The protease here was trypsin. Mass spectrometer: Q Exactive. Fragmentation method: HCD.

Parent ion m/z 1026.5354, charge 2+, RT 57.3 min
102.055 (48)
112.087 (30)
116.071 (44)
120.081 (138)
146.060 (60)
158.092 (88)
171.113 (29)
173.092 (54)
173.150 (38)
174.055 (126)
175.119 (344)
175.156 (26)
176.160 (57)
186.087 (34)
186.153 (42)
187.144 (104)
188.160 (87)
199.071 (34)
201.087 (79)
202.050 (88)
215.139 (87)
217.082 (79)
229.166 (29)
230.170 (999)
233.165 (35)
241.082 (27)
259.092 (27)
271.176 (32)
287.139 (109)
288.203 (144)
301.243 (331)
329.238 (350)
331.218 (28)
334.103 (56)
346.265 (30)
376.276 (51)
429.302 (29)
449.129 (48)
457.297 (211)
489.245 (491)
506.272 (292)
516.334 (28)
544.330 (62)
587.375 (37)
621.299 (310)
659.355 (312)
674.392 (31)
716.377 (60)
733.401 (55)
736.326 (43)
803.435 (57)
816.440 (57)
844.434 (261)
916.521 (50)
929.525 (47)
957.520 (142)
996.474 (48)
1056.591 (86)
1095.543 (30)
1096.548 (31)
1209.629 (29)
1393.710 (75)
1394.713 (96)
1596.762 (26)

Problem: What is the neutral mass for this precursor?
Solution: 2051.056 Da, from (m/z − 1.00728) × 2.

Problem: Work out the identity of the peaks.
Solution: 175.119 y1 +R, 288.203 y2 +I, 506.272 y3 +W[Dioxidation], 621.299 y4 +D, 736.326 y5 +D, 996.474 y7 +FI, 1095.543 y8 +V, 1393.710 y11 +GQI, 329.238 b1 +[TMT6plex]-V, 457.297 b2 +Q, 544.330 b3 +S, 659.355 b4 +D, 716.377 b5 +G, 844.434 b6 +Q, 957.520 b7 +I, 1056.591 b8 +V, 158.092 y1-NH3, 271.176 y2-NH3, 489.245 y3-NH3, 301.243 a1, 429.302 a2, 516.334 a3, 816.440 a6, 929.525 a7, 186.087 GQ internal, 334.103 DW[Dioxidation] internal, 449.129 DDW[Dioxidation] internal, 112.087 R-NH3 immonium, 120.081 F immonium, 230.170 tag ion, 1096.548 y8 13C, 1394.713 y11 13C

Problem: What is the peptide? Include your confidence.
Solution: [TMT6plex]-VQSDGQIVFIDDW[Dioxidation]IR (prob. 0.90)

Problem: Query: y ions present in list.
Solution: y1, y2, y3, y4, y5, y7, y8 and y11.

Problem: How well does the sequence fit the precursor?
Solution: The expected m/z is 1026.5336, making the error +1.7 ppm.

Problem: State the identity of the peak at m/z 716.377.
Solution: At m/z 716.377 the ion is b5, which denotes the first 5 residues (VQSDG), charge 1+.